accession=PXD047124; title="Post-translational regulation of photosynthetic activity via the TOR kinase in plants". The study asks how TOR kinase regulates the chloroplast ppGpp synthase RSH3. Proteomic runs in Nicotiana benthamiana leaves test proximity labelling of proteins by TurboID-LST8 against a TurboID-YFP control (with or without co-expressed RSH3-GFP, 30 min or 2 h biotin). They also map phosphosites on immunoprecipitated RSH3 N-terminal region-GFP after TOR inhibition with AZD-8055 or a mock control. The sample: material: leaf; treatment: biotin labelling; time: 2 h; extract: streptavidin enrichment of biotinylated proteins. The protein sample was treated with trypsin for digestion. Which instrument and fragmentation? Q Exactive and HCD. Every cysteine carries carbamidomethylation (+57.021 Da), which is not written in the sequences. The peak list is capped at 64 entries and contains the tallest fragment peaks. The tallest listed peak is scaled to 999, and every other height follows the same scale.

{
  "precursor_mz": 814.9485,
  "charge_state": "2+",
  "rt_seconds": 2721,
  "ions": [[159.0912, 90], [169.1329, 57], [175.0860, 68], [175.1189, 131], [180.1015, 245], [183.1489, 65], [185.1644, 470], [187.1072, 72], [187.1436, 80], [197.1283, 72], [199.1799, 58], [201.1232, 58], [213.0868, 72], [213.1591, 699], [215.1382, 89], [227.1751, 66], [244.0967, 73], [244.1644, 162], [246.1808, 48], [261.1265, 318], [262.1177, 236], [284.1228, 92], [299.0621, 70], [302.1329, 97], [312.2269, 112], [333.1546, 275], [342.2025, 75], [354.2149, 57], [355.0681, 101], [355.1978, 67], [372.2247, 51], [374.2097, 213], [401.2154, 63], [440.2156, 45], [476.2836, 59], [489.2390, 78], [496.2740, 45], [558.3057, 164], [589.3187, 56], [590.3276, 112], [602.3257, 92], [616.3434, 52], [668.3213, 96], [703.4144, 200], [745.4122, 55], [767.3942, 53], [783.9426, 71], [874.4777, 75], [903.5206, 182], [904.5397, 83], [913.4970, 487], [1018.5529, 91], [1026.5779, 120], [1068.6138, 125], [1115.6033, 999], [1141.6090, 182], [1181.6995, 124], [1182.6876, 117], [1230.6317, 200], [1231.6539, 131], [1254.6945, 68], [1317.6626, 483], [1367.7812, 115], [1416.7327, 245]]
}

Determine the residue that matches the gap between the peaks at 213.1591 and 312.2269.
The spacing comes out at 99.0678. That corresponds to valine (V), residue mass 99.0684.

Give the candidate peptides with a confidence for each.
LVVSDPDSILNSLTR
Confidence: 99%

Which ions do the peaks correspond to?
y10 1115.6033
b2 213.1591
y12 1317.6626
a2 185.1644
y13 1416.7327
y6 703.4144
y11 1230.6317
y8 903.5206
y10 2+ 558.3057
y1 175.1189
y5 590.3276
b3 312.2269
internal VSD 302.1329
internal VSD-H2O 284.1228
y9 1018.5529
internal LT 215.1382
internal LT-CO 187.1436
internal DP 213.0868
internal VS 187.1072
internal LT-H2O 197.1283
internal IL 227.1751
y4 476.2836
internal SI 201.1232
internal IL-CO 199.1799
y3-NH3 372.2247
b5-H2O 496.2740